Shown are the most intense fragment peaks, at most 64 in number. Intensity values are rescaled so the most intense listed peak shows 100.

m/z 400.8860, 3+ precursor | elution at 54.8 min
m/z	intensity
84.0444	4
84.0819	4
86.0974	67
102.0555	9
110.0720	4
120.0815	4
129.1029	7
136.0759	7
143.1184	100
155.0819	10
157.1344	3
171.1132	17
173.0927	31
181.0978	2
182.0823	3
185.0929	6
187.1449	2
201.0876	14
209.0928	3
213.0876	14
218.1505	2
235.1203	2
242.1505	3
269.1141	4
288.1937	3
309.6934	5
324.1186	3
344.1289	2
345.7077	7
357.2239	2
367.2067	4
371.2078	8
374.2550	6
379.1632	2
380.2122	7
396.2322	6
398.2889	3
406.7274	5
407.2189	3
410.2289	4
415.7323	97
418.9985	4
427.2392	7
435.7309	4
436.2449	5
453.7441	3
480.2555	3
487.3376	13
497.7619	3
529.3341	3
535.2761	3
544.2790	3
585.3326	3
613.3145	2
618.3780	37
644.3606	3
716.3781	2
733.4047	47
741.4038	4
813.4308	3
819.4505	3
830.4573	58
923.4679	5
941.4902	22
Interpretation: GLAEPDMLRKA, probability 0.99
Molecular formula: C51H89N15O16S | Explained intensity: 80% | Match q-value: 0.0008 | Neutral mass: 1199.636 Da | Order not fixed by the main ion series: G1-L2, K10-A11
Fragment ions:
  84.0444 imm E-H2O
  84.0819 imm K-NH3
  86.0974 imm L/I
  102.0555 imm E
  143.1184 a2
  171.1132 b2
  173.0927 internal AE-CO
  185.0929 internal PD-CO
  201.0876 internal AE
  213.0876 internal PD
  218.1505 y2
  242.1505 b3
  309.6934 y5++
  344.1289 internal PDM
  357.2239 y3-NH3
  367.2067 y6++
  374.2550 y3
  398.2889 internal LRK
  406.7274 y7-H2O++
  407.2189 y7-NH3++
  415.7323 y7++
  480.2555 y8++
  487.3376 y4
  613.3145 internal PDMLR
  618.3780 y5
  716.3781 y6-NH3
  733.4047 y6
  813.4308 y7-NH3
  830.4573 y7
  941.4902 y8-H2O

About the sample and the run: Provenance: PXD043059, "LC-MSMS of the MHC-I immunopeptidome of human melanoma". The sample comes from Homo sapiens. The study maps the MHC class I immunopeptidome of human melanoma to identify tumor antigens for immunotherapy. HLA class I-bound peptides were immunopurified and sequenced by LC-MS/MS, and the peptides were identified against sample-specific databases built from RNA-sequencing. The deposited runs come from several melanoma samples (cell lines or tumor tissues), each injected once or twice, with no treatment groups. Conditions of this sample: extract: MHC class I immunoprecipitated peptides. No protease was added before measurement. The mass spectrometer used for acquisition was orbitrap.